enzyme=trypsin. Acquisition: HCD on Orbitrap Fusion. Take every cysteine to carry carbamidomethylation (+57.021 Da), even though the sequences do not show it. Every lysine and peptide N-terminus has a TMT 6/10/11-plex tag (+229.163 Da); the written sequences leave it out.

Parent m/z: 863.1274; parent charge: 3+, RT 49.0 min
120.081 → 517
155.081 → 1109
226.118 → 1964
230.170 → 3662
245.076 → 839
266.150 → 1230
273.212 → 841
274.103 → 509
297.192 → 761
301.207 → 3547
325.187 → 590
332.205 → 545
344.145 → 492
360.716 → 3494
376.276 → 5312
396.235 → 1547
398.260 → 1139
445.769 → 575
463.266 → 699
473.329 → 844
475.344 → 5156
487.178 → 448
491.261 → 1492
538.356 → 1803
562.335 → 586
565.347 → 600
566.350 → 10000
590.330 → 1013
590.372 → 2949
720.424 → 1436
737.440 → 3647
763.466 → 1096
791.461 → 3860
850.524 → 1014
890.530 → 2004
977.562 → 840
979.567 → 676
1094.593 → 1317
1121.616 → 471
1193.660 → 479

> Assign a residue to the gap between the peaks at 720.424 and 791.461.
The observed gap, 71.037, agrees with the residue mass of alanine (A), 71.037.

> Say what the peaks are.
- y1, 376.276
- y2, 475.344
- y3, 590.372
- y4, 737.440
- y5, 850.524
- y6, 979.567
- y7, 1094.593
- y8, 1193.660
- b1, 301.207
- b2, 398.260
- b4, 566.350
- b6, 720.424
- b7, 791.461
- b8, 890.530
- b9, 977.562
- b11, 1121.616
- a1, 273.212
- a4, 538.356
- a7, 763.466
- internal PG, 155.081
- internal APG, 226.118
- internal DE, 245.076
- internal PPA, 266.150
- internal SGE, 274.103
- internal PGAV, 325.187
- internal EVD, 344.145
- internal PPAPGA, 491.261
- F immonium, 120.081
- tag ion, 230.170

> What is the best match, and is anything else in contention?
APPAPGAVSGSSGEVDELFDVK
Conf.: 99%

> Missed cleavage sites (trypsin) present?
There are none.

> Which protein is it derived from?
Coatomer subunit epsilon (Cope, A6KA59), residues 2 to 23 (shared; other genes: 1).

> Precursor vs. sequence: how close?
We calculate m/z 863.1267, so the error is +0.8 ppm.

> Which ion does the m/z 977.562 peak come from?
Peak at m/z 977.562, assigned b9: the first 9 residues (APPAPGAVS), charge 1+.